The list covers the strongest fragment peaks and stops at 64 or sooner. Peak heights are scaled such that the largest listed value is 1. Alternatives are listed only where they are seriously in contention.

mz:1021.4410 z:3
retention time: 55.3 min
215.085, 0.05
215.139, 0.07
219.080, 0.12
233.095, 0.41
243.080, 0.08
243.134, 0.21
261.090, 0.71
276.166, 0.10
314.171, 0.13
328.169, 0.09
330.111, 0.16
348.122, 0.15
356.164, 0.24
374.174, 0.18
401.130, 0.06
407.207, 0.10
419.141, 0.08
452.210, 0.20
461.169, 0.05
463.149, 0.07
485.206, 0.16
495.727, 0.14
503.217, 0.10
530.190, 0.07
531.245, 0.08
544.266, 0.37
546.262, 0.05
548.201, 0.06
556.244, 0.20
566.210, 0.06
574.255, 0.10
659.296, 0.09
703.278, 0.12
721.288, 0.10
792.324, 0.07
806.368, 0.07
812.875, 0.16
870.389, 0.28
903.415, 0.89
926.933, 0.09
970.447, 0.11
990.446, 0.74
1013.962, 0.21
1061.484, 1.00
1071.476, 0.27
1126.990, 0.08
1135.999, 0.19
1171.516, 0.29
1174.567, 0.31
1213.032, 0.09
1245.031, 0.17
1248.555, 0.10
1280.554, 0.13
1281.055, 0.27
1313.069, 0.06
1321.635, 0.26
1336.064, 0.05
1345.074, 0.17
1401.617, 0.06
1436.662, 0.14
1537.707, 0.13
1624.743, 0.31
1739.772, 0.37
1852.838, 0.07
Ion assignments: 276.166 (y2); 407.207 (y3); 544.266 (y4); 659.296 (y5); 806.368 (y6); 903.415 (y7); 452.210 (y7^2); 990.446 (y8); 495.727 (y8^2); 1061.484 (y9); 531.245 (y9^2); 1174.567 (y10); 1321.635 (y11); 1436.662 (y12); 1537.707 (y13); 1624.743 (y14); 812.875 (y14^2); 1739.772 (y15); 870.389 (y15^2); 1852.838 (y16); 926.933 (y16^2); 970.447 (y17^2); 1013.962 (y18^2); 1071.476 (y19^2); 1135.999 (y20^2); 1171.516 (y21^2); 1245.031 (y22^2); 1280.554 (y23^2); 1345.074 (y24^2); 1401.617 (y25^2); 261.090 (b2); 374.174 (b3); 503.217 (b4); 574.255 (b5); 721.288 (b6); 792.324 (b7); 1126.990 (y20-H2O^2); 1213.032 (y22-CH4SO^2); 1248.555 (y23-CH4SO^2); 1313.069 (y24-CH4SO^2); 1336.064 (y24-H2O^2); 243.080 (b2-H2O); 356.164 (b3-H2O); 485.206 (b4-H2O); 556.244 (b5-H2O); 703.278 (b6-H2O); 233.095 (a2); 546.262 (a5); 215.139 (internal IE-CO); 219.080 (internal AM[Oxidation]); 243.134 (internal IE); 314.171 (internal IEA); 330.111 (internal EAM[Oxidation]-H2O); 348.122 (internal EAM[Oxidation]); 419.141 (internal EDSS); 463.149 (internal M[Oxidation]AED); 1281.055 (y23^2 iso1)
Call: EMIEAM[Oxidation]AEDSSLN[Deamidated]STDFIASPFDHMTR
Conf.: 0.99
Mods: oxidation on M6 and deamidation on N13
Formula: C128H196N32O49S3
Theoretical neutral mass: 3061.2991 Da
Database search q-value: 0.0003
Protein's organism: Synechocystis sp.
Observed mass: 3061.301 Da
Order taken from the database: E1-M2, T26-R27

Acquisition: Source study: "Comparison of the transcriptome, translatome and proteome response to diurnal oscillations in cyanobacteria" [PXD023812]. The sample is from Synechocystis sp. PCC 6803 substr. GT-I. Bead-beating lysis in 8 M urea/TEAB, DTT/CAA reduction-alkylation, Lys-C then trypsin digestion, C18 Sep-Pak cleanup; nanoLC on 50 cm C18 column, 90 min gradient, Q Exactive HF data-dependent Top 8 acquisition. Sample details: strain: PCC 6803 substrain GT-I; material: cells; medium: BG-11; setting: turbidostat photobioreactor, artificial day-night light regime, 7% CO2. enzyme=trypsin. The measurements used Q Exactive HF as the mass spectrometer and HCD for fragmentation.